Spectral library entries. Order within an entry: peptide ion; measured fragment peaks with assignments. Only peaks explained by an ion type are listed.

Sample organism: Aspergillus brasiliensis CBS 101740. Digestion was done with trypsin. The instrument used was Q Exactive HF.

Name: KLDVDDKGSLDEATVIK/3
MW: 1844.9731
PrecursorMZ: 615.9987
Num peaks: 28
129.102 999 y1-H2O
130.086 210 y1-NH3
147.112 321 y1
187.107 67 internal-DV-CO
201.123 34 internal-SL
215.102 72 internal-DV
229.117 41 internal-LD
242.186 74 b2
244.130 47 internal-DK
260.196 250 y2
357.214 67 b3
571.303 104 b5
580.833 71 y11^2
593.799 47 b11^2
610.322 92 precursor-NH3^3
638.337 70 y12^2
660.385 54 y6
686.336 60 b6
695.849 46 y13^2
735.361 129 b14-H2O^2
744.356 67 b14^2
775.414 185 y7
802.900 163 y15^2
803.408 188 y15^2 isotope
859.445 135 y16^2
888.508 86 y8
975.535 84 y9
1032.562 240 y10
Confidence in the match: near certain, 99%